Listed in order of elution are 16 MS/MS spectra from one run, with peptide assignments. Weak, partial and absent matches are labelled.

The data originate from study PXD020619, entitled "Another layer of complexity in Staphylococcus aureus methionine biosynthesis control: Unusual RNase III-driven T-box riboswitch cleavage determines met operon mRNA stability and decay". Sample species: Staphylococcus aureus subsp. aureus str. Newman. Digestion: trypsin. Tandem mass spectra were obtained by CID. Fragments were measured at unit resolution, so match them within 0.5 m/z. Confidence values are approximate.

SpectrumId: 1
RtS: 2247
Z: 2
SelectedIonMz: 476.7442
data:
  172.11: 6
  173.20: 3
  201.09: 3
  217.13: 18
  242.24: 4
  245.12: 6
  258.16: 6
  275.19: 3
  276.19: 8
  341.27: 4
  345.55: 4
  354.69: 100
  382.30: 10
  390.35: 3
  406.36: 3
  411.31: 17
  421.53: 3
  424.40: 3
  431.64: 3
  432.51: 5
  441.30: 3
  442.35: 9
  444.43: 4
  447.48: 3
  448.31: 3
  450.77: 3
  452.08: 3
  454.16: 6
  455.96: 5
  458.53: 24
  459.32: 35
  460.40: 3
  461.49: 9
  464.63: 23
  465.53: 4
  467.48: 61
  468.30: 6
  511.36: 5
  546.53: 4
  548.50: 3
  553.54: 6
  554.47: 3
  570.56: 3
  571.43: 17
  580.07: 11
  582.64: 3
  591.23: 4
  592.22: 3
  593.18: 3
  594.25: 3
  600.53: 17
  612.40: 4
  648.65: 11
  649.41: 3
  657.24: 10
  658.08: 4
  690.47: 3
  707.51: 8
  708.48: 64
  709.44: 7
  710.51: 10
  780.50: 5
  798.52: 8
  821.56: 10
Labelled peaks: 341.27 y2 +WK(+8.01); 442.35 y3 +T; 571.43 y4 +E; 708.48 y5 +H; 354.69 y5(2+); 821.56 y6 +L; 411.31 y6(2+); 382.30 b3 +MLH; 511.36 b4 +E; 612.40 b5 +T; 798.52 b6 +W; 424.40 y3-18; 690.47 y5-18; 780.50 b6-18; 217.13 a2; 467.48 precursor-18(2+); 709.44 y5 13C
ID: MLHETWK(+8.01) (prob. 0.99)
Modifications: a heavy SILAC label on K7
Intensity explained: 53%
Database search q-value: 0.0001
Source protein: Uncharacterized protein (NWMN_1323, A0A0H3K8I5)

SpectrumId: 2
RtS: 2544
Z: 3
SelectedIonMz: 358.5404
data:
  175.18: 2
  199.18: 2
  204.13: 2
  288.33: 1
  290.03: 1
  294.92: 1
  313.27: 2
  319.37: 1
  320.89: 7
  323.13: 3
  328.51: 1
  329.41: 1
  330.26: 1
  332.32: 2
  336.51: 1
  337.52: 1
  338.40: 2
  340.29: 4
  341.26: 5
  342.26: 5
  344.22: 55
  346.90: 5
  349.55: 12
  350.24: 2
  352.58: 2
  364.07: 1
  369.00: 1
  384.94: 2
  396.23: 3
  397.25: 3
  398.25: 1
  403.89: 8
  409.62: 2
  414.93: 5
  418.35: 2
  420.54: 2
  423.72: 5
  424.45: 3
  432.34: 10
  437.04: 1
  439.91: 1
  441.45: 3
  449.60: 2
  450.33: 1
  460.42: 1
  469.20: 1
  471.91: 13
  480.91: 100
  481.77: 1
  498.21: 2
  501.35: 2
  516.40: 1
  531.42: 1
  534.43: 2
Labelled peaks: 397.25 y3 +IEK(+8.01); 313.27 y5(2+) +VE; 432.34 y7(2+) +TH; 480.91 y8(2+) +P; 471.91 y8-18(2+); 398.25 y3 13C
ID: IPTHVEIEK(+8.01) (prob. 0.70)

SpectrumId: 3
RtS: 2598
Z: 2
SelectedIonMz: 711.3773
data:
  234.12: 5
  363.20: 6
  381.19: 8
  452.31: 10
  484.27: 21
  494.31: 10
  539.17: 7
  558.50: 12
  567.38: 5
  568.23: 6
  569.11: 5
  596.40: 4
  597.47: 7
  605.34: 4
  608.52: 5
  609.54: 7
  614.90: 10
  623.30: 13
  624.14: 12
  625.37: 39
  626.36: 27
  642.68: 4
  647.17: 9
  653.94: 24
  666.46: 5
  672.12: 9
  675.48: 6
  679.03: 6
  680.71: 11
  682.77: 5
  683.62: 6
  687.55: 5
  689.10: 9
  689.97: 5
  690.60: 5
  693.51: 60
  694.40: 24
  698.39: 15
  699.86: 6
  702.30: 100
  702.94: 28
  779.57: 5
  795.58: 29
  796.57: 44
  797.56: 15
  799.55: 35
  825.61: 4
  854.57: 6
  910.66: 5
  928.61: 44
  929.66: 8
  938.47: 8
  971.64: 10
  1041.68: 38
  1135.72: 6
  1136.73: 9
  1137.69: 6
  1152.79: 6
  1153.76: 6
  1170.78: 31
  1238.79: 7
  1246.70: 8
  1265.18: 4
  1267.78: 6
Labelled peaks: 484.27 y4; 597.47 y5 +L; 698.39 y6 +T; 799.55 y7 +T; 928.61 y8 +E; 1041.68 y9 +I; 1170.78 y10 +E; 653.94 y11(2+) +K(+8.01); 381.19 b3 +DK(+8.01)E; 494.31 b4 +I; 623.30 b5 +E; 825.61 b7 +TT; 938.47 b8 +L; 1267.78 b11 +SQN; 1152.79 y10-18; 234.12 b2-18; 363.20 b3-18; 605.34 b5-18; 1135.72 b10-18; 1136.73 b10-17; 702.30 precursor-18(2+); 929.66 y8 13C; 1137.69 b10-17 13C
ID: DK(+8.01)EIETTLSQNK(+8.01) (prob. 0.99)
Modifications: a heavy SILAC label on K2 and a heavy SILAC label on K12
Intensity explained: 46%
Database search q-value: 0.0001
Source protein: Valine--tRNA ligase (valS, A6QHJ8)

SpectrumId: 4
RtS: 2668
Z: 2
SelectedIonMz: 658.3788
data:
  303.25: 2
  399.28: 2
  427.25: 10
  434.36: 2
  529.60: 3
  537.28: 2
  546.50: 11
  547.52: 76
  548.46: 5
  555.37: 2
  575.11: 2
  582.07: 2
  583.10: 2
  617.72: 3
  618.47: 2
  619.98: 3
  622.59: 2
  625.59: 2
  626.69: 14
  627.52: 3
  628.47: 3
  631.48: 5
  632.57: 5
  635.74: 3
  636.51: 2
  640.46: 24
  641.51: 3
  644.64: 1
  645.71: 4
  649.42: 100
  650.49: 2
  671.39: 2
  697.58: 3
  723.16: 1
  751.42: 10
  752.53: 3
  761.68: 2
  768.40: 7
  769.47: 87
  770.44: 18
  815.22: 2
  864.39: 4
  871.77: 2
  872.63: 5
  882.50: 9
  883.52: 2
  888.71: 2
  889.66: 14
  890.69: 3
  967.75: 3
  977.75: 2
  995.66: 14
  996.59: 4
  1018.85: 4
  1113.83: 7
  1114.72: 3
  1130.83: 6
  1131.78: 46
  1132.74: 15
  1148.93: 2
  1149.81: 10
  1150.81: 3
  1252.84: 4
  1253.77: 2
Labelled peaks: 547.52 y4; 761.68 y6 +VD; 889.66 y7 +Q; 1018.85 y8 +E; 1149.81 y9 +M; 427.25 b3 +R(+10.01)ME; 555.37 b4 +Q; 769.47 b6 +VD; 882.50 b7 +L; 995.66 b8 +I; 1131.78 b9 +K(+8.01); 303.25 y2-18; 871.77 y7-18; 872.63 y7-17; 751.42 b6-18; 1113.83 b9-18; 399.28 a3; 649.42 precursor-18(2+); 548.46 y4 13C; 770.44 b6 13C; 883.52 b7 13C; 890.69 y7 13C; 996.59 b8 13C; 1150.81 y9 13C
ID: R(+10.01)MEQVDLIK(+8.01)R(+10.01) (prob. 0.99)
Modifications: a heavy SILAC label on R1, a heavy SILAC label on K9 and a heavy SILAC label on R10
Intensity explained: 73%
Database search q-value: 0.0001
Source protein: HTH-type transcriptional regulator MgrA (mgrA, P0C1S0)

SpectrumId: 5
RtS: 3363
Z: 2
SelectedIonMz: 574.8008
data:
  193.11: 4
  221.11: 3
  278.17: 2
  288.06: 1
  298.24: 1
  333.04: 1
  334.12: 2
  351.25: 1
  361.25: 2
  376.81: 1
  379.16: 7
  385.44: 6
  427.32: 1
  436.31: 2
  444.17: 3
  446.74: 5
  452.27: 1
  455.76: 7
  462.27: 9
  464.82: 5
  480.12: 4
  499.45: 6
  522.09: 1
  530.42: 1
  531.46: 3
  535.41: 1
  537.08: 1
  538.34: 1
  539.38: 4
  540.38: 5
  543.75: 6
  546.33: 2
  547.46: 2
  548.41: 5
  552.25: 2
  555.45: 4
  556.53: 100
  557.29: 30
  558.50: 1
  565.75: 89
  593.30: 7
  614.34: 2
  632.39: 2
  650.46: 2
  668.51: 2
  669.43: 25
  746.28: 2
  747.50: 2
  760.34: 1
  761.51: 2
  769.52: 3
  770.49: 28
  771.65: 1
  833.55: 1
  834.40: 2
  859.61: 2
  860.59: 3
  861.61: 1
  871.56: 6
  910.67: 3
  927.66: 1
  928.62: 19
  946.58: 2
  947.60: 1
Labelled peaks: 385.44 y3 +SLR(+10.01); 499.45 y4 +N; 556.53 y5 +G; 669.43 y6 +L; 770.49 y7 +T; 871.56 y8 +T; 928.62 y9 +G; 464.82 y9(2+); 546.33 y10(2+) +Y; 221.11 b2 +GY; 379.16 b4 +GT; 480.12 b5 +T; 593.30 b6 +L; 539.38 y5-17; 910.67 y9-18; 361.25 b4-18; 462.27 b5-18; 632.39 b7-18; 747.50 b8-17; 193.11 a2; 565.75 precursor-18(2+); 771.65 y7 13C
ID: GYGTTLGNSLR(+10.01) (prob. 0.99)
Modifications: a heavy SILAC label on R11
Intensity explained: 74%
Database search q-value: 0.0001
Source protein: DNA-directed RNA polymerase subunit alpha (rpoA, A6QJ66)

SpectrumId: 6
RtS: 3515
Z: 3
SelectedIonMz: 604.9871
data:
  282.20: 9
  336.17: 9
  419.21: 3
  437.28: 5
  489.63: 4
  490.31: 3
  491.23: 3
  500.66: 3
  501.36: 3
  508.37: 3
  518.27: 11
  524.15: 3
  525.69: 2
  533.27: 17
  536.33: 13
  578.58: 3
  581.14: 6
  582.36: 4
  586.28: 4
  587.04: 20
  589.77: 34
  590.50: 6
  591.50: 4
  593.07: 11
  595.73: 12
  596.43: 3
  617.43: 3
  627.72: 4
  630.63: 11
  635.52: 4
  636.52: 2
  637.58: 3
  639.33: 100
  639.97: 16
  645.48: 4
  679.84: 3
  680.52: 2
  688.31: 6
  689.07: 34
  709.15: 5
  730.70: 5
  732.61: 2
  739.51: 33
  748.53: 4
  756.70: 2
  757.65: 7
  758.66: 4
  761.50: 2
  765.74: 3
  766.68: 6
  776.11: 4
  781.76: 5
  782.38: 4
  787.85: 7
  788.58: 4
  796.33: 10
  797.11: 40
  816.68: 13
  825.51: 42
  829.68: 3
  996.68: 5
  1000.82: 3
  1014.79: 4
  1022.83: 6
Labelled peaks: 282.20 y2 +PR(+10.01); 533.27 y10(2+); 589.77 y11(2+) +L; 639.33 y12(2+) +V; 689.07 y13(2+) +V; 739.51 y14(2+) +T; 797.11 y15(2+) +D; 825.51 y16(2+) +G; 336.17 b3 +YGD; 437.28 b4 +T; 536.33 b5 +V; 748.53 b7 +VL; 630.63 y12-18(2+); 816.68 y16-18(2+); 419.21 b4-18; 518.27 b5-18
ID: YGDTVVLSTATASK(+8.01)EPR(+10.01) (prob. 0.99)
Modifications: a heavy SILAC label on K14 and a heavy SILAC label on R17
Intensity explained: 61%
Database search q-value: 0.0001
Source protein: Polyribonucleotide nucleotidyltransferase (pnp, A6QGH3)

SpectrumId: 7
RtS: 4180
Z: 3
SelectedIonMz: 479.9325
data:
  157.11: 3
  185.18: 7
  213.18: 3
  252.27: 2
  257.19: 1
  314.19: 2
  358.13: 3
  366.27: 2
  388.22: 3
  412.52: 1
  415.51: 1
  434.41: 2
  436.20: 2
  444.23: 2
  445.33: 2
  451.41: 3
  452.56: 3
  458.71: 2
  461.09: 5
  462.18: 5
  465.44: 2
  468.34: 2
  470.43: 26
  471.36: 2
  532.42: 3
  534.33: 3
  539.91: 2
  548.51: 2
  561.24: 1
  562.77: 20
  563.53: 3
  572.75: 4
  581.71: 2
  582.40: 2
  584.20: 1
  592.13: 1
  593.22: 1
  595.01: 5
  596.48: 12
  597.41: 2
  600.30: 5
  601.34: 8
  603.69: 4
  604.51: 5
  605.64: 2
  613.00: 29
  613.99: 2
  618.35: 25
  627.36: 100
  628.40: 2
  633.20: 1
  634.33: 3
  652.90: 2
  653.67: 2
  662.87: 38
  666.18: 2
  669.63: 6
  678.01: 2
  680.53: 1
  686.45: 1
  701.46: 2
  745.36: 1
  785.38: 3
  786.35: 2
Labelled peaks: none
ID: unidentified

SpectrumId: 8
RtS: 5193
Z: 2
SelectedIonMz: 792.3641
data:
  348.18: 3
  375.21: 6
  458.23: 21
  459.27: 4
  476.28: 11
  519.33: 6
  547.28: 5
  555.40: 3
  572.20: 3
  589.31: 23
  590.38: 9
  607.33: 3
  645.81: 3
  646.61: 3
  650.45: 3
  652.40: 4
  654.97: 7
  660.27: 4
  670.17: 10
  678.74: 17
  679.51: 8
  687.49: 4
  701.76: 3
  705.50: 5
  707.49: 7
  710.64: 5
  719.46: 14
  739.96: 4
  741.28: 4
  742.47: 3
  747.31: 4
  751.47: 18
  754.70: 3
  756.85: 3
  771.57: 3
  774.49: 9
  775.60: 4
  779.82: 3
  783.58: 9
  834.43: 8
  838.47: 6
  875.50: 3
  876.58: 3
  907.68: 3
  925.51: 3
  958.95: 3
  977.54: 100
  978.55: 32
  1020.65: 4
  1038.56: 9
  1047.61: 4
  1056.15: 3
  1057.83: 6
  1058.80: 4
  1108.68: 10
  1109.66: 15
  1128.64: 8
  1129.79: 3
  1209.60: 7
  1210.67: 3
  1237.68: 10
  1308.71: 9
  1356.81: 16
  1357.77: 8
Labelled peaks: 519.33 y4; 650.45 y5 +M; 751.47 y6 +T; 977.54 y8 +PE; 1108.68 y9 +M; 1209.60 y10 +T; 1356.81 y11 +F; 678.74 y11(2+); 375.21 b3 +(+57.02)-AVF; 476.28 b4 +T; 607.33 b5 +M; 670.17 y11-18(2+); 719.46 y12-18(2+); 458.23 b4-18; 589.31 b5-18; 1047.61 b9-18; 783.58 precursor-18(2+); 459.27 b4-18 13C; 590.38 b5-18 13C; 978.55 y8 13C; 1210.67 y10 13C; 1357.77 y11 13C
ID: (+57.02)-AVFTMPETMSQER (prob. 0.60)

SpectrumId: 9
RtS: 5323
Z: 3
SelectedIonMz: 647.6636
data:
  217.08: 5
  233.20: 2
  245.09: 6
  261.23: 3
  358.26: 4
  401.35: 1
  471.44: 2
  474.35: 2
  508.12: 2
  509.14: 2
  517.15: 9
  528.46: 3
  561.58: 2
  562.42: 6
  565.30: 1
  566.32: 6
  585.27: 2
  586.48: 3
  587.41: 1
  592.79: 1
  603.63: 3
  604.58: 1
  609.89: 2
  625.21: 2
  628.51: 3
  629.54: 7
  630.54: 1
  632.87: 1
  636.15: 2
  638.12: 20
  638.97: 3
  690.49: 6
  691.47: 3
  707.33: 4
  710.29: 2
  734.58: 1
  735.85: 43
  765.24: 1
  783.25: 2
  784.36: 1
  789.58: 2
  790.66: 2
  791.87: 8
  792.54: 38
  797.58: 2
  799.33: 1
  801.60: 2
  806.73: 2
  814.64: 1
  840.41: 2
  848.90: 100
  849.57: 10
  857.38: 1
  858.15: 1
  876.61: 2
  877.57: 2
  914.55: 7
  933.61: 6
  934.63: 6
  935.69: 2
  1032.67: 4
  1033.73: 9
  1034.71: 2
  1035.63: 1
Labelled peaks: 707.33 y11(2+); 735.85 y12(2+) +G; 792.54 y13(2+) +L; 848.90 y14(2+) +I; 914.55 y15(2+) +M; 245.09 b2 +LM; 358.26 b3 +I; 217.08 a2
ID: LMILGNDEPYNNEFK(+8.01)K(+8.01) (prob. 0.90)
Modifications: a heavy SILAC label on K15 and a heavy SILAC label on K16
Intensity explained: 54%
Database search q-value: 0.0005
Source protein: Probable quinol oxidase subunit 2 (qoxA, Q99V36)

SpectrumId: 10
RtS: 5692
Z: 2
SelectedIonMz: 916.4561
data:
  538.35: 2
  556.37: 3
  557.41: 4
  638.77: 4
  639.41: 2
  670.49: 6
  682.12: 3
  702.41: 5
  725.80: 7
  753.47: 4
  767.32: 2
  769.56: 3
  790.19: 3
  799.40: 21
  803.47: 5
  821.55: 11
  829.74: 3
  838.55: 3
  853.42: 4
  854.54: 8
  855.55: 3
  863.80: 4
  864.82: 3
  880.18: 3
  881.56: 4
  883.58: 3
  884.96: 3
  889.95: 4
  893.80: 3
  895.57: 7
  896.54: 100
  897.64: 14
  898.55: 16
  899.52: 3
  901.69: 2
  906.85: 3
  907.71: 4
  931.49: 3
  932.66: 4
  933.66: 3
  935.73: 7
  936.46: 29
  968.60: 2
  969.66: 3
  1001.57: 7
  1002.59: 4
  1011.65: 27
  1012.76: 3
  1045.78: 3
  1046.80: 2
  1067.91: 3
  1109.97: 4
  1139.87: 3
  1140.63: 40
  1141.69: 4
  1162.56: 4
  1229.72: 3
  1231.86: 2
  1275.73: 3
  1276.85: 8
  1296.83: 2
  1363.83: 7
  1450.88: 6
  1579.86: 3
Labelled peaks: 557.41 y4; 670.49 y5 +L; 896.54 y7 +PE; 1011.65 y8 +D; 1140.63 y9 +E; 1276.85 y10 +K(+8.01); 1363.83 y11 +S; 1450.88 y12 +S; 556.37 b5; 821.55 b7 +K(+8.01)E; 936.46 b8 +D; 1162.56 b10 +PE; 1275.73 b11 +L; 1579.86 y13-18; 538.35 b5-18; 803.47 b7-18; 799.40 y6 or y13(2+); 897.64 y7 13C; 1012.76 y8 13C; 1141.69 y9 13C
ID: SFFSSK(+8.01)EDPELC(+57.02)VLR(+10.01) (prob. 0.99)
Modifications: a heavy SILAC label on K6, carbamidomethylation on C12 and a heavy SILAC label on R15
Intensity explained: 64%
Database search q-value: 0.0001
Source protein: Pyridoxamine 5'-phosphate oxidase N-terminal domain-containing protein (NWMN_2282, A0A0H3KET0)

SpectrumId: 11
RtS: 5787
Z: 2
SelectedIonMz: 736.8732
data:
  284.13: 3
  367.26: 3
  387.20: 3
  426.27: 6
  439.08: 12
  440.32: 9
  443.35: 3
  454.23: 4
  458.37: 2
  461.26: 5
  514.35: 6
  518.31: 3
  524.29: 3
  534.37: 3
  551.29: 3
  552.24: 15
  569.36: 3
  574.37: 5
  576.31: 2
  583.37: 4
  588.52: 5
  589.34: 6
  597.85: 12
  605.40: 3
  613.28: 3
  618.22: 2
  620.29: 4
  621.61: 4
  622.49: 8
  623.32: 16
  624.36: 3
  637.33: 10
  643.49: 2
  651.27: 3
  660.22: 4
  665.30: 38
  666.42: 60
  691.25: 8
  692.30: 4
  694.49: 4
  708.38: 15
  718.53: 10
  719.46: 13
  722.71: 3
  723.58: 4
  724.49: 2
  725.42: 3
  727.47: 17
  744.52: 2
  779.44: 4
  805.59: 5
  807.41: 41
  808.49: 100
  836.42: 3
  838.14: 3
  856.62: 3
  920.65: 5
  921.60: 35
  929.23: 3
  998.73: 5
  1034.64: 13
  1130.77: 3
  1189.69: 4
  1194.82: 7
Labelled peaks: 284.13 y2 +EK(+8.01); 440.32 y4 +GV; 569.36 y5 +E; 666.42 y6 +P; 808.49 y8 +AA; 921.60 y9 +I; 461.26 y9(2+); 1034.64 y10 +L; 1194.82 y11 +C(+57.02); 597.85 y11(2+); 439.08 b3 +FMC(+57.02); 552.24 b4 +L; 665.30 b5 +I; 807.41 b7 +AA; 1189.69 b11; 551.29 y5-18; 719.46 y7-18; 534.37 b4-18; 718.53 b6-18; 524.29 a4; 637.33 a5; 708.38 a6; 779.44 a7
ID: FMC(+57.02)LIAAPEGVEK(+8.01) (prob. 0.99)
Modifications: carbamidomethylation on C3 and a heavy SILAC label on K13
Intensity explained: 70%
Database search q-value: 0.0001
Source protein: Uracil phosphoribosyltransferase (upp, A6QIV6)

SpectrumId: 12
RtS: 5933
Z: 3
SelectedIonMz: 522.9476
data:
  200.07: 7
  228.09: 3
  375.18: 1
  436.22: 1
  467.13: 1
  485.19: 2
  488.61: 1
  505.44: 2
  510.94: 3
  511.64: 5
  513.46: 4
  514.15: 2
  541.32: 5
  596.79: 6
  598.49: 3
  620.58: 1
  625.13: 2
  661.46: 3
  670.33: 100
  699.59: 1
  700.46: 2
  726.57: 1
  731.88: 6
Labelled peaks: 596.79 y10(2+); 670.33 y11(2+) +F; 485.19 y12(3+) +I; 228.09 b2 +NI; 661.46 y11-18(2+); 200.07 a2
ID: NIFSEHLTIDEIK(+8.01) (prob. 0.90)
Modifications: a heavy SILAC label on K13
Intensity explained: 75%
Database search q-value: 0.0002
Source protein: Global transcriptional regulator Spx (spx, P60378)

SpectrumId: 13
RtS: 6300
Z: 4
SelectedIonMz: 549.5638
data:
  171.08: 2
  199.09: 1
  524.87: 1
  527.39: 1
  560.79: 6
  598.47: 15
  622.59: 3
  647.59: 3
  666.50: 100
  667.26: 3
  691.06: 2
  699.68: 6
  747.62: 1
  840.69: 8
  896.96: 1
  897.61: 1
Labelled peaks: 622.59 y11(2+); 691.06 y12(2+) +H; 840.69 y15(2+) +GEL; 560.79 y15(3+); 598.47 y16(3+) +I; 647.59 y17(3+) +F; 666.50 y18(3+) +G; 699.68 y19(3+) +V; 199.09 b2 +VV
ID: VVGFIGELHPILAADNDLK(+8.01)R(+10.01) (prob. 0.90)
Modifications: a heavy SILAC label on K19 and a heavy SILAC label on R20
Intensity explained: 93%
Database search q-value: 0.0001
Source protein: Phenylalanine--tRNA ligase beta subunit (pheT, A0A0H3K7K4)

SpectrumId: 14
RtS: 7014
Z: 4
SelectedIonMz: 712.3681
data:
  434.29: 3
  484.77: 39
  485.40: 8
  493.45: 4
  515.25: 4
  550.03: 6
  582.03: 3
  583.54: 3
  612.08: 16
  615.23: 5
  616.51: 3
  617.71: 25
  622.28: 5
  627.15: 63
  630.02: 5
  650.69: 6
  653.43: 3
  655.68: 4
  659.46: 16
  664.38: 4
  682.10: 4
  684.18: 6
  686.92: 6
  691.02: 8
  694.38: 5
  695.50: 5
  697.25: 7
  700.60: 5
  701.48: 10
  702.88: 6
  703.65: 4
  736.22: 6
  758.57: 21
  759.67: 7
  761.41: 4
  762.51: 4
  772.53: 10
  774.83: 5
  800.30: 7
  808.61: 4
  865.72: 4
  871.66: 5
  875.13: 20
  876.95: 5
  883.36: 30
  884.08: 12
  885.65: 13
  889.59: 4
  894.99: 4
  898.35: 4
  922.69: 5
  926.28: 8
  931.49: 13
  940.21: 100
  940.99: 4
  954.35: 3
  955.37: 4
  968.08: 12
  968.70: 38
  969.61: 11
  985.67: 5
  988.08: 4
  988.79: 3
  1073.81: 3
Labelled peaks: 701.48 y5; 758.57 y6 +G; 871.66 y7 +L; 968.70 y8 +P; 985.67 b9; 883.36 b16(2+); 940.21 b17(2+) +I; 627.15 b17(3+); 659.46 y17(3+) or b18(3+); 759.67 y6 13C; 969.61 y8 13C
ID: AHGNETYVLLNNTSHNIPLGWFNVK(+8.01) (prob. 0.90)
Modifications: a heavy SILAC label on K25
Intensity explained: 45%
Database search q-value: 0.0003

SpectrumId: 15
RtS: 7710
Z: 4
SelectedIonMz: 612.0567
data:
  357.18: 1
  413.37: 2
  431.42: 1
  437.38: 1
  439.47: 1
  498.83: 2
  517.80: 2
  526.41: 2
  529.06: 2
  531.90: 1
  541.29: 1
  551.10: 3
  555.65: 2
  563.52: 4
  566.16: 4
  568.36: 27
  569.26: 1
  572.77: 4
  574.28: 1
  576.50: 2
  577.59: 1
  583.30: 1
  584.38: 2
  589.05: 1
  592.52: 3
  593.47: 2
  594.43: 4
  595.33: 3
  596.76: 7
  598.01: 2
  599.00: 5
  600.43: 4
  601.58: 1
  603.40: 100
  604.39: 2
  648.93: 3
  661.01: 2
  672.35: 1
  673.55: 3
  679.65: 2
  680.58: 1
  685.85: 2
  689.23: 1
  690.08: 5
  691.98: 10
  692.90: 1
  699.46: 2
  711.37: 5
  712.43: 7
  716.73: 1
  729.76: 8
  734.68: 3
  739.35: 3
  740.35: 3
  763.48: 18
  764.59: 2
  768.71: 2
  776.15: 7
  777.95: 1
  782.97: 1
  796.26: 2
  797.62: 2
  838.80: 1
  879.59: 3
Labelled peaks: 568.36 y13(3+); 691.98 y16(3+) +EEI; 763.48 y18(3+) +TL; 603.40 a6
ID: GTTLEEIHNMTQIDYFFLHK(+8.01) (prob. 0.99)
Modifications: a heavy SILAC label on K20
Intensity explained: 51%
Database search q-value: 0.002
Source protein: Carbamoyl phosphate synthase large chain (carB, A6QGA4)

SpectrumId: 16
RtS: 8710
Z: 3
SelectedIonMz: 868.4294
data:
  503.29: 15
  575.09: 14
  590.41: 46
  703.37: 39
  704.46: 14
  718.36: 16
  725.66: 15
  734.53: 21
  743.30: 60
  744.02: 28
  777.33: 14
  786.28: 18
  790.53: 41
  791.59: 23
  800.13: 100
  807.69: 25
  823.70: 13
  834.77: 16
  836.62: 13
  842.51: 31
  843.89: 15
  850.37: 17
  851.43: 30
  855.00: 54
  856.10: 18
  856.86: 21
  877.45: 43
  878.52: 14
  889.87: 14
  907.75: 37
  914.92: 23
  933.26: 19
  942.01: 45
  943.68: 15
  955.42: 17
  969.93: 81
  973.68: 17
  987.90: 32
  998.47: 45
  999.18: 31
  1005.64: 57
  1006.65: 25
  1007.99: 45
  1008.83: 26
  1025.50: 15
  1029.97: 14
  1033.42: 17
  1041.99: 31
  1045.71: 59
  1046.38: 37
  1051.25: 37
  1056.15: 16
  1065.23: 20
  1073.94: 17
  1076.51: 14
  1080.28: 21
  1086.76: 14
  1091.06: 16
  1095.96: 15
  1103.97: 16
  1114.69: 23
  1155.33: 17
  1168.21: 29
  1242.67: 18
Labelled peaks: 503.29 y5; 590.41 y6 +S; 703.37 y7 +I; 790.53 y8 +S; 877.45 y9 +S; 1005.64 y10 +Q; 943.68 y17(2+); 718.36 b7; 1114.69 b10 +K(+8.01)EM; 1242.67 b11 +Q; 743.30 b13(2+) +QD; 800.13 b14(2+) +L; 907.75 b16(2+) +QS; 1051.25 b19(2+) +SIS; 1168.21 b21(2+) +YA; 734.53 b13-18(2+); 855.00 b15-18(2+); 704.46 y7 13C; 791.59 y8 13C; 878.52 y9 13C; 1006.65 y10 13C
ID: GSLMDTLK(+8.01)EMQQDLQSSISYAGGK(+8.01) (prob. 0.90)
Modifications: a heavy SILAC label on K8 and a heavy SILAC label on K24
Intensity explained: 42%
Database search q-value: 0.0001
Source protein: GMP reductase (guaC, A6QGN9)